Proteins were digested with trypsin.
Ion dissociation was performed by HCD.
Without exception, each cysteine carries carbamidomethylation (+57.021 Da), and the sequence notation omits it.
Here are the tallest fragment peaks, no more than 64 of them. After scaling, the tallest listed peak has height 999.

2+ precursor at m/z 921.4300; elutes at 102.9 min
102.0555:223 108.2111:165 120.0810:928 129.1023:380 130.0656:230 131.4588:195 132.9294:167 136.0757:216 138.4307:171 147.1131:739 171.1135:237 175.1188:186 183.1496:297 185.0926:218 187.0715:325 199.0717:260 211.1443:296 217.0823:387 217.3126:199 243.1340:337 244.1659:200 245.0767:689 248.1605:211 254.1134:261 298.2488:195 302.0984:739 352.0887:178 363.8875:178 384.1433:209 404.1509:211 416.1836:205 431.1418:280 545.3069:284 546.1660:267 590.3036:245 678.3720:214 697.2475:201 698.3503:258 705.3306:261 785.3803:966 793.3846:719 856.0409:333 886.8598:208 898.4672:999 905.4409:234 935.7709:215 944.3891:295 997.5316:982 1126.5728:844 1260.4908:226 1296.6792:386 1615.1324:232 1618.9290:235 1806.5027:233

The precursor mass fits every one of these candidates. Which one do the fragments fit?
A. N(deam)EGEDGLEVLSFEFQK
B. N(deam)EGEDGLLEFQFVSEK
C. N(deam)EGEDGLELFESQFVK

Chosen: A (N(deam)EGEDGLEVLSFEFQK).

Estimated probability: 99%
Assignments: 147.1131 = y1+; 698.3503 = y5+; 785.3803 = y6+; 898.4672 = y7+; 997.5316 = y8+; 1126.5728 = y9+; 1296.6792 = y11+; 245.0767 = b2+; 302.0984 = b3+; 431.1418 = b4+; 546.1660 = b5+; 944.3891 = b9+; 129.1023 = y1-H2O+; 217.0823 = a2+; 171.1135 = int(GL); 187.0715 = int(EG); 243.1340 = int(LE); 102.0555 = imm(E); 120.0810 = imm(F)